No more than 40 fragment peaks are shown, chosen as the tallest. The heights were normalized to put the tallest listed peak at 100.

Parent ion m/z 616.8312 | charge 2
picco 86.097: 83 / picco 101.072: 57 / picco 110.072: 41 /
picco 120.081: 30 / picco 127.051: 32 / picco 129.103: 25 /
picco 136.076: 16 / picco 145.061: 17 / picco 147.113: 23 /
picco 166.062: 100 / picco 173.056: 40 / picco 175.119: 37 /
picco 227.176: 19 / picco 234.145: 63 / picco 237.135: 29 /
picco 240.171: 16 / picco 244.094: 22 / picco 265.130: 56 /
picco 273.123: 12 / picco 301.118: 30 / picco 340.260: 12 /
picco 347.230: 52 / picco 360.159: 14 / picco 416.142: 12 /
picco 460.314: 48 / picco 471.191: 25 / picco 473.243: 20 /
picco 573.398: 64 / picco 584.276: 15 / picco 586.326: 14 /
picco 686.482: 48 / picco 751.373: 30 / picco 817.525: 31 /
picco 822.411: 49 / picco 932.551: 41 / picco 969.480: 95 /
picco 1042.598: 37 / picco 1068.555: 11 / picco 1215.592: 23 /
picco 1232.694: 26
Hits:
* GDQDMILLLSK [confident]
Modifications: none
Elemental formula: C53H93N13O18S
Calculated monoisotopic mass: 1231.6482 Da
Precursor error: -0.3 ppm
Neutral mass: 1231.648 Da
Order taken from the database: G1-D2
Fragment annotation: 86.097 is Imm-L/I, 101.072 is Imm-Q, 129.103 is y1-H2O, 145.061 is a2, 147.113 is y1, 173.056 is b2, 227.176 is internal-IL, 234.145 is y2, 244.094 is internal-DQ, 273.123 is a3, 301.118 is b3, 340.260 is internal-ILL, 347.230 is y3, 360.159 is internal-DMI, 416.142 is b4, 460.314 is y4, 473.243 is internal-DMIL, 573.398 is y5, 686.482 is y6, 817.525 is y7, 932.551 is y8, 1042.598 is y9-H2O

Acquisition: The sample was sourced from Enterobacter cloacae. Recorded for this sample: strain: ATCC 23355; material: cell lysate; extract: streptavidin enrichment of click-labelled proteins. Proteolysis: trypsin. MS/MS acquired on Q Exactive Plus. The software merged each recognised isotope cluster into one peak at charge 1.